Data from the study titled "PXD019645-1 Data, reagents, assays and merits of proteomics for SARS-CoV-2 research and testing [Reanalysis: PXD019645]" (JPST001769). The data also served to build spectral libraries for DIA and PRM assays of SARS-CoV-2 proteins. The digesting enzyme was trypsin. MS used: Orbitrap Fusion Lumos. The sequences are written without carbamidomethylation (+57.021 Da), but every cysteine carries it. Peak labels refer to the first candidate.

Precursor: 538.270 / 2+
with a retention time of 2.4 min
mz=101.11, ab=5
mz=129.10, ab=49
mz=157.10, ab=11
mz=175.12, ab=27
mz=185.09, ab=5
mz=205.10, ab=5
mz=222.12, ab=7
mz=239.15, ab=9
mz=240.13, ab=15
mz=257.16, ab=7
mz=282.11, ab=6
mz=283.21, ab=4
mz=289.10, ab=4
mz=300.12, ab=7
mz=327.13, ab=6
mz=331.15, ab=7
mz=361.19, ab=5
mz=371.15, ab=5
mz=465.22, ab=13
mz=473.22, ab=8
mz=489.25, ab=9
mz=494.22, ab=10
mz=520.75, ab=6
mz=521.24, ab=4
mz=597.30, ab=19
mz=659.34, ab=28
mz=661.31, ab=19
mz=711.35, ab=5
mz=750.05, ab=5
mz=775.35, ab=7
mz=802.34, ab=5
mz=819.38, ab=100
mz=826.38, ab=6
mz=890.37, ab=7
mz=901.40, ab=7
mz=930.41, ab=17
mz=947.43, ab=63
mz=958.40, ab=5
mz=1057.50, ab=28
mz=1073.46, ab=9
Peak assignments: y1 +R (175.12) | y3 +AD (361.19) | y4 +Q (489.25) | y6 +GL (659.34) | y7 +C (819.38) | y8 +Q (947.43) | b2 +KQ (257.16) | b8 (901.40) | y7-NH3 (802.34) | y8-NH3 (930.41) | y8-H2O(2+) (465.22) | b2-H2O (239.15) | b2-NH3 (240.13) | a1 (101.11) | int. QC (289.10)
Leading candidate: KQCGLQADR 99%
PTMs: only the fixed ones | Formula: C42H74N16O15S | Explained intensity: 56% | Stretches of unproven order: G4-L5, A7-D8